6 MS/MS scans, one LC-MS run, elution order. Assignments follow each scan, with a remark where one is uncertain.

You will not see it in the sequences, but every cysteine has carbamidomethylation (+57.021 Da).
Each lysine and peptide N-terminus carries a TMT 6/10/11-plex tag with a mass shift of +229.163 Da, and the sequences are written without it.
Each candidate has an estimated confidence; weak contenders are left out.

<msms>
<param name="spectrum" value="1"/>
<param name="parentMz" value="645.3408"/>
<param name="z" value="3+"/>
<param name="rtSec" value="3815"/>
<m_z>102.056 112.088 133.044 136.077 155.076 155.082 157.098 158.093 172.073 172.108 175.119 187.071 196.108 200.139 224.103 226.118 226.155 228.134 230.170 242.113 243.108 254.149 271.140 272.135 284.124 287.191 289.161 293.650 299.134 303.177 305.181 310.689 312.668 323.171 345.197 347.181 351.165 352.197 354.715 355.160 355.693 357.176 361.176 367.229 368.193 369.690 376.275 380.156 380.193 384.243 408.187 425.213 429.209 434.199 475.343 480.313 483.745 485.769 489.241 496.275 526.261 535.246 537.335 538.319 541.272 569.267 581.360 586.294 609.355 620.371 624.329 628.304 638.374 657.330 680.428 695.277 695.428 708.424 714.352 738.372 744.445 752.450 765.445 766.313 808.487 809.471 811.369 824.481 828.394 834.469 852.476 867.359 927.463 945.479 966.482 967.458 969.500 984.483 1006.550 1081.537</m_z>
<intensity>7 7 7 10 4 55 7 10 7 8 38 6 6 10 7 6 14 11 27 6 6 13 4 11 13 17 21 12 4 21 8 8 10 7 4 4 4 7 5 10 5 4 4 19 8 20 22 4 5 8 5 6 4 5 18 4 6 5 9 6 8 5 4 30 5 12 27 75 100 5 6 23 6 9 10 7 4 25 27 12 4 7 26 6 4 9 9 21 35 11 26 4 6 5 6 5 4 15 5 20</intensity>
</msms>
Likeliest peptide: GPPGAVGSPGVNGAPGEAGR as its M+1 isotope
Confidence in the match: 99%
Monoisotopic mass: 1932.0016 Da | Taxon: Mus musculus
Peak labels: 102.056 [imm E] | 112.088 [imm R-NH3] | 155.082 [internal PG] | 157.098 [internal VG] | 158.093 [y_1-NH3] | 172.073 [internal NG] | 175.119 [y_1] | 187.071 [internal GE] | 224.103 [internal GSP-H2O] | 226.118 [internal PGA] | 228.134 [internal GAV] | 230.170 [cleaved tag] | 242.113 [internal GSP] | 243.108 [internal NGA] | 254.149 [internal PGV] | 271.140 [internal GVN] | 284.124 [internal PGE] | 287.191 [b_1] | 293.650 [y_6²⁺] | 299.134 [internal GSPG] | 303.177 [y_3] | 323.171 [internal PPGA] | 355.160 [internal APGE] | 368.193 [internal PGVN] | 384.243 [b_2] | 425.213 [internal PGVNG] | 483.745 [y_11-H2O²⁺] | 489.241 [y_5] | 538.319 [b_4] | 541.272 [y_12²⁺] | 569.267 [y_6-NH3] | 581.360 [a_5] | 586.294 [y_6] | 609.355 [b_5] | 657.330 [y_7] | 680.428 [a_6] | 708.424 [b_6] | 714.352 [y_8] | 765.445 [b_7] | 811.369 [y_9-NH3] | 824.481 [a_8] | 828.394 [y_9] | 834.469 [b_8-H2O] | 852.476 [b_8] | 927.463 [y_10] | 966.482 [y_11-H2O] | 967.458 [y_11-NH3] | 984.483 [y_11] | 1006.550 [b_10] | 1081.537 [y_12]

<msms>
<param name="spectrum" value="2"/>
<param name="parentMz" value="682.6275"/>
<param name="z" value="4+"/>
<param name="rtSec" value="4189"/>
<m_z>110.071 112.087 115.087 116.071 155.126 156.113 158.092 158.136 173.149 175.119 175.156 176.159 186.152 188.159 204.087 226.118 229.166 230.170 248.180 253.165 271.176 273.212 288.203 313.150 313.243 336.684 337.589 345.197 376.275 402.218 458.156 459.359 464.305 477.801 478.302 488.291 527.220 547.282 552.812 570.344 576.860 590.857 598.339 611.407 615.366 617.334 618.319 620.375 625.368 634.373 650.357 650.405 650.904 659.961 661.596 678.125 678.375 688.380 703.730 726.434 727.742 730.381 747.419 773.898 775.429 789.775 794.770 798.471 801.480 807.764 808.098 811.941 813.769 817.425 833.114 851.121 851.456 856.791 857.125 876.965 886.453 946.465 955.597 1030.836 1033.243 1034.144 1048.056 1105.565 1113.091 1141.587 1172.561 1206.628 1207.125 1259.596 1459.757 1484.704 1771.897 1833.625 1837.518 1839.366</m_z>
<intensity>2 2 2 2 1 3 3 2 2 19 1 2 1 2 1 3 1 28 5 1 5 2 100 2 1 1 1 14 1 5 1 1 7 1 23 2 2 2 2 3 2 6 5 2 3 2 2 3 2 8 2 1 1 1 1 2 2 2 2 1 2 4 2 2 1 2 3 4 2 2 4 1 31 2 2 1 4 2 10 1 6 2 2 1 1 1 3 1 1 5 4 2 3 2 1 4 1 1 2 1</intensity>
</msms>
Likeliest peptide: DGPVKPQSPEEEKAGSDLR as its M+1 isotope
Confidence in the match: 99%
Monoisotopic mass: 2725.4855 Da | Taxon: Mus musculus
Peak labels: 112.087 [imm R-NH3] | 158.092 [y_1-NH3] | 175.119 [y_1] | 226.118 [internal PQ] | 230.170 [cleaved tag] | 271.176 [y_2-NH3] | 288.203 [y_2] | 313.150 [internal PQS] | 345.197 [b_1] | 402.218 [b_2] | 478.302 [b_5²⁺] | 488.291 [y_7²⁺] | 547.282 [y_5] | 552.812 [y_8²⁺] | 570.344 [a_4] | 590.857 [b_7²⁺] | 598.339 [b_4] | 611.407 [internal GPVK] | 615.366 [internal EKAG] | 617.334 [y_9²⁺] | 618.319 [y_6] | 625.368 [b_8-H2O²⁺] | 634.373 [b_8²⁺] | 678.125 [p-NH3⁴⁺] | 678.375 [p-NH3⁴⁺ isotope] | 703.730 [b_13³⁺] | 730.381 [y_11²⁺] | 747.419 [b_10²⁺] | 773.898 [y_12²⁺] | 775.429 [b_16³⁺] | 794.770 [y_18³⁺] | 811.941 [b_11²⁺] | 813.769 [b_17³⁺] | 851.456 [b_18³⁺] | 886.453 [y_14²⁺] | 955.597 [b_5] | 1459.757 [y_11] | 1771.897 [y_14]

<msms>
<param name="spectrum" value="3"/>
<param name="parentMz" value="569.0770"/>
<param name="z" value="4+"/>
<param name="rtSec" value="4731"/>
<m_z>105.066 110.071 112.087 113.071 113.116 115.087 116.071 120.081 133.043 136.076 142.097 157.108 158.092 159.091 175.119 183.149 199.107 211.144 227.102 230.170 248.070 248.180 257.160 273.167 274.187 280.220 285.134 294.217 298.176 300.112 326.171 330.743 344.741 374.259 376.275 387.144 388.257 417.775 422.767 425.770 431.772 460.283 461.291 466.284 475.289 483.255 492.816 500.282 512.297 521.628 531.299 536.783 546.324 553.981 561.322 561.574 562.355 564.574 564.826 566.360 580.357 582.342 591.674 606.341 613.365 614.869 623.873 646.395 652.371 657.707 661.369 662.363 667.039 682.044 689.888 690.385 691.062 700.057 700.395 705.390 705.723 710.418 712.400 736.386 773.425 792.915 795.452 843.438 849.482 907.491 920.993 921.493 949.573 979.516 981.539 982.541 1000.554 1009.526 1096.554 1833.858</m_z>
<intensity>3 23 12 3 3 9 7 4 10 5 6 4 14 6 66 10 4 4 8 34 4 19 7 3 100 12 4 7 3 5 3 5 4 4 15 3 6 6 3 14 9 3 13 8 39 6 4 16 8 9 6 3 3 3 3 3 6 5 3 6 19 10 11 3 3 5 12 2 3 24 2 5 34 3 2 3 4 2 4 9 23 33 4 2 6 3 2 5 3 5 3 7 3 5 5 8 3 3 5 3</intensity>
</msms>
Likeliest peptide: KTSSSPLSCRPLPEVR as its M+1 isotope
Confidence in the match: 99%
Monoisotopic mass: 2271.2775 Da | Taxon: Mus musculus
Peak labels: 112.087 [imm R-NH3] | 133.043 [imm C(cam)] | 157.108 [y_1-H2O] | 158.092 [y_1-NH3] | 175.119 [y_1] | 183.149 [internal PL-CO] | 199.107 [internal PE-CO] | 211.144 [internal PL] | 227.102 [internal PE] | 230.170 [cleaved tag] | 248.070 [internal SC] | 257.160 [y_2-NH3] | 274.187 [y_2] | 294.217 [b_1²⁺] | 298.176 [internal SPL] | 326.171 [internal PEV] | 344.741 [b_2²⁺] | 388.257 [b_3²⁺] | 422.767 [b_4-H2O²⁺] | 431.772 [b_4²⁺] | 466.284 [b_5-H2O²⁺] | 475.289 [b_5²⁺] | 483.255 [y_4-NH3] | 500.282 [y_4] | 521.628 [b_10³⁺] | 553.981 [b_11³⁺] | 564.574 [p-NH3⁴⁺] | 564.826 [p-NH3⁴⁺ isotope] | 580.357 [b_7²⁺] | 591.674 [b_12³⁺] | 613.365 [y_5] | 614.869 [b_8-H2O²⁺] | 623.873 [b_8²⁺] | 662.363 [y_11²⁺] | 667.039 [b_14³⁺] | 700.057 [b_15³⁺] | 700.395 [b_15³⁺ isotope] | 710.418 [y_6] | 773.425 [b_10-NH3²⁺] | 792.915 [y_14²⁺] | 843.438 [y_15²⁺] | 949.573 [b_5] | 1009.526 [y_8-NH3] | 1096.554 [y_9-NH3]

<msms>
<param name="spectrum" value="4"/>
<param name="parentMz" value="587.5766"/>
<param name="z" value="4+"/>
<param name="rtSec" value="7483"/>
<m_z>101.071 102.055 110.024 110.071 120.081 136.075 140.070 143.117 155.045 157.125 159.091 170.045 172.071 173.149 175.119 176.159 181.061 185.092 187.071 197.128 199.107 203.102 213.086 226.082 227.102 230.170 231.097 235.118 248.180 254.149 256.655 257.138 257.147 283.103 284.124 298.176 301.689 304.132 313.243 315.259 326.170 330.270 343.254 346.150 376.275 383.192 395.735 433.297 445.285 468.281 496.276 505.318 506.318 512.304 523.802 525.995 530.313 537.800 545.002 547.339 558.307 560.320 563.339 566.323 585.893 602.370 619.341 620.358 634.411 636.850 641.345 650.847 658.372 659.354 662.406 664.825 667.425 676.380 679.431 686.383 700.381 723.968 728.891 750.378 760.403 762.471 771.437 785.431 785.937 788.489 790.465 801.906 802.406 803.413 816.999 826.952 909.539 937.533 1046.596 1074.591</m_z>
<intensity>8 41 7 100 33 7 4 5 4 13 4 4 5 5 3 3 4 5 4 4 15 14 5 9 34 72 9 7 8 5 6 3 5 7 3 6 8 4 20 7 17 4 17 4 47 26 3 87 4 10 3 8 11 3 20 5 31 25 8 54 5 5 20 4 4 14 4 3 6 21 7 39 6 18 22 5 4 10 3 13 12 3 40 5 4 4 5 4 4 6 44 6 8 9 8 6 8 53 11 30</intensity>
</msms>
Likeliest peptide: LYGVQFHPEVGLTENGK as its M+1 isotope
Confidence in the match: 99%
Monoisotopic mass: 2345.2785 Da | Taxon: Mus musculus
Peak labels: 101.071 [imm Q] | 102.055 [imm E] | 110.071 [imm H] | 120.081 [imm F] | 136.075 [imm Y] | 172.071 [internal NG] | 199.107 [internal PE-CO] | 203.102 [internal TE-CO] | 213.086 [internal TE-H2O] | 227.102 [internal PE] | 230.170 [cleaved tag] | 231.097 [internal TE] | 235.118 [internal HP] | 315.259 [a_1] | 326.170 [internal PEV] | 343.254 [b_1] | 376.275 [y_1] | 383.192 [internal PEVG] | 433.297 [y_2] | 496.276 [internal PEVGL] | 506.318 [b_2] | 523.802 [y_8²⁺] | 530.313 [y_3-NH3] | 537.800 [b_7²⁺] | 547.339 [y_3] | 563.339 [b_3] | 634.411 [a_4] | 636.850 [y_10²⁺] | 650.847 [b_9²⁺] | 658.372 [y_4-H2O] | 659.354 [y_4-NH3] | 662.406 [b_4] | 676.380 [y_4] | 700.381 [b_10²⁺] | 728.891 [b_11²⁺] | 760.403 [y_5-NH3] | 762.471 [a_5] | 785.431 [b_12²⁺] | 785.937 [b_12²⁺ isotope] | 790.465 [b_5] | 826.952 [b_13-H2O²⁺] | 909.539 [a_6] | 937.533 [b_6] | 1046.596 [y_8] | 1074.591 [b_7]

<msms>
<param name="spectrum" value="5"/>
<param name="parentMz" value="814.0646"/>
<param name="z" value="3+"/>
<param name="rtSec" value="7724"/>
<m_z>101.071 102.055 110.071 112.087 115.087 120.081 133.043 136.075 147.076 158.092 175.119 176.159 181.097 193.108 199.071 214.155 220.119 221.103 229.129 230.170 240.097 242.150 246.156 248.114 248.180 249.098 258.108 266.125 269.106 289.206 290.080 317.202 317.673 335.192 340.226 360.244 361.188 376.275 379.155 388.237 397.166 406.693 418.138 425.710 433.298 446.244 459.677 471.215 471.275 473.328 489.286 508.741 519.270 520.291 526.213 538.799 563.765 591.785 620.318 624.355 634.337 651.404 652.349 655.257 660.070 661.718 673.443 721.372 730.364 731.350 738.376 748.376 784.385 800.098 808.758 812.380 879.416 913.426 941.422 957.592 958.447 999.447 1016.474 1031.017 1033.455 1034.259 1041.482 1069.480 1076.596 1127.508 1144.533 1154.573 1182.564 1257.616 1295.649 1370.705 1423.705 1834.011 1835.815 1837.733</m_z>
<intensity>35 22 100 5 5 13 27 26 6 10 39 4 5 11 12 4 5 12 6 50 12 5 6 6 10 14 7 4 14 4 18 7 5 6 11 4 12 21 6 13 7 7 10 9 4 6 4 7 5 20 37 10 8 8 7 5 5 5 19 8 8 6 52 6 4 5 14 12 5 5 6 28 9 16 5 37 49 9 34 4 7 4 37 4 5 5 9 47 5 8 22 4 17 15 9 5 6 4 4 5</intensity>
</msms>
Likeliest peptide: SATYCEQLLQHMQTMAAAR as its M+1 isotope
Confidence in the match: 99%
Monoisotopic mass: 2438.1708 Da | Taxon: Mus musculus
Peak labels: 101.071 [imm Q] | 102.055 [imm E] | 110.071 [imm H] | 112.087 [imm R-NH3] | 133.043 [imm C(cam)] | 136.075 [imm Y] | 158.092 [y_1-NH3] | 175.119 [y_1] | 214.155 [internal QL-CO] | 229.129 [y_2-NH3] | 230.170 [cleaved tag] | 240.097 [internal EQ-H2O] | 242.150 [internal QL] | 246.156 [y_2] | 258.108 [internal EQ] | 266.125 [internal QH] | 269.106 [internal HM] | 289.206 [a_1] | 290.080 [internal CE] | 317.202 [b_1] | 360.244 [a_2] | 388.237 [b_2] | 397.166 [internal QHM] | 418.138 [internal CEQ] | 471.275 [b_3-H2O] | 489.286 [b_3] | 508.741 [y_9²⁺] | 519.270 [y_5] | 563.765 [y_10-H2O²⁺] | 620.318 [y_6] | 624.355 [a_4] | 634.337 [b_4-H2O] | 652.349 [b_4] | 730.364 [y_7-H2O] | 731.350 [y_7-NH3] | 748.376 [y_7] | 784.385 [a_5] | 812.380 [b_5] | 879.416 [y_8] | 913.426 [a_6] | 941.422 [b_6] | 999.447 [y_9-NH3] | 1016.474 [y_9] | 1041.482 [a_7] | 1069.480 [b_7] | 1127.508 [y_10-NH3] | 1144.533 [y_10] | 1154.573 [a_8] | 1182.564 [b_8] | 1257.616 [y_11] | 1295.649 [b_9] | 1370.705 [y_12] | 1423.705 [b_10]

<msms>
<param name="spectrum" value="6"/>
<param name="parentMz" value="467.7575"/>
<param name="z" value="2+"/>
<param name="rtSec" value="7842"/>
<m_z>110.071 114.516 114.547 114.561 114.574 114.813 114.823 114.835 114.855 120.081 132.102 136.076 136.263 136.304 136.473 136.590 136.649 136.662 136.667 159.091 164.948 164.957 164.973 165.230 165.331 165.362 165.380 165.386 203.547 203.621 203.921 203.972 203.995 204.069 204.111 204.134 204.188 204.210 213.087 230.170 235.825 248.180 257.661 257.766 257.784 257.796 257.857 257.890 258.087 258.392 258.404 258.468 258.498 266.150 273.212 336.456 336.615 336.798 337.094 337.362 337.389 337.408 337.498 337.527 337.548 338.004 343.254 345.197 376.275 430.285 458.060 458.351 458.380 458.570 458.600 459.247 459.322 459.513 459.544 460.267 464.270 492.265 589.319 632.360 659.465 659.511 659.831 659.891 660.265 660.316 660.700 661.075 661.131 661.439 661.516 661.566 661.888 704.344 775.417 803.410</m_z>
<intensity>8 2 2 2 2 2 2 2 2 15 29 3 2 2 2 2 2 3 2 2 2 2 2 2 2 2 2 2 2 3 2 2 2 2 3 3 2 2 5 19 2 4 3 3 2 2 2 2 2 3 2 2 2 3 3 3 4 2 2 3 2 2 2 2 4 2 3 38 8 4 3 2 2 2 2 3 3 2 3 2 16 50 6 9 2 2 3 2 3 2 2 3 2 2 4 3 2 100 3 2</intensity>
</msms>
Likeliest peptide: none found

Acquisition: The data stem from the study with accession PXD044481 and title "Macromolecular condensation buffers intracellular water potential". The biological material was derived from Mus musculus. Recorded for this sample: material: primary lung fibroblasts; tmt channels: control, hypoosmotic, hyperosmotic, low temperature, high temperature (duplicates) mixed in one run. Protease for the digest: trypsin. Note that the data were acquired on Q Exactive with HCD fragmentation.